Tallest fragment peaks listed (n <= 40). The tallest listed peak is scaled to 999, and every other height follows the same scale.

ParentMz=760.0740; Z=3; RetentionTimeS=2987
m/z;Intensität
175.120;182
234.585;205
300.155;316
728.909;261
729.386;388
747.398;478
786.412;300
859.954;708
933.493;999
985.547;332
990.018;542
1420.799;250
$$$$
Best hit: EGILFFDITPLLGDPDGFRR
Confidence: 90%
Molecular formula: C106H160N26O30; Error: +9.1 ppm; Bond coverage: 7 of 19; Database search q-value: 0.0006; Measured neutral mass: 2277.200 Da
Peak labels: 175.120 [y1] | 300.155 [b3] | 728.909 [y13++] | 729.386 [y6-H2O] | 747.398 [y6] | 786.412 [y14++] | 859.954 [y15++] | 933.493 [y16++] | 990.018 [y17++]

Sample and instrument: The sample: material: cells; genotype: wild type; treatment: electron donor: ethanol; dose: 20 mM; medium: sulfate basal medium with cobalt and vitamin B12; time: mid-exponential phase. Digestion of the proteins employed trypsin. Instrument used: Orbitrap Exploris 480. Fragmentation used: HCD.